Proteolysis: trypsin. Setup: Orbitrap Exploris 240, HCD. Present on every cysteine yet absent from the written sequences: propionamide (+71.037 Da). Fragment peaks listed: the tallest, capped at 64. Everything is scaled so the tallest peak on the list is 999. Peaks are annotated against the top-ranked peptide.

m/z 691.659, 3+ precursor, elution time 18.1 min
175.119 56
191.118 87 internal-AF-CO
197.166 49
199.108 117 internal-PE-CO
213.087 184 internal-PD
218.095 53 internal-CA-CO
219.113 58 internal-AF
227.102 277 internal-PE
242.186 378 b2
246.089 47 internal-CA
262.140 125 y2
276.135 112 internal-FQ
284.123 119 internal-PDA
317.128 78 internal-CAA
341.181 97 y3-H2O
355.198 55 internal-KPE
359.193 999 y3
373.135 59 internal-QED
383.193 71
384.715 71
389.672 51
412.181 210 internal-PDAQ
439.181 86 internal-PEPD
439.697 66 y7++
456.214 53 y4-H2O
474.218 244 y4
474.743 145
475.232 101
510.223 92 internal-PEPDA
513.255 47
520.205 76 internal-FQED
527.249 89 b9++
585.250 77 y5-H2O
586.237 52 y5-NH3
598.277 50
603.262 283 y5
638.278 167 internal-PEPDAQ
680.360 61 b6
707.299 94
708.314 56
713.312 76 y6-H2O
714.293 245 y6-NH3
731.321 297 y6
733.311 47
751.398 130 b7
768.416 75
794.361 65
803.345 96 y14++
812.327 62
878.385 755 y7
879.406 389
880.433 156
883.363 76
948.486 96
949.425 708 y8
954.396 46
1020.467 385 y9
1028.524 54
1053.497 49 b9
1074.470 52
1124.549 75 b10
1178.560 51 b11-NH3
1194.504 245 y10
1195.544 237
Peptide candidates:
  LKPEPDAQCAAFQEDPDK - high
Mods: only the fixed ones; Residues whose order the peaks leave open: L1-K2, P3-E4, P5-D6, D17-K18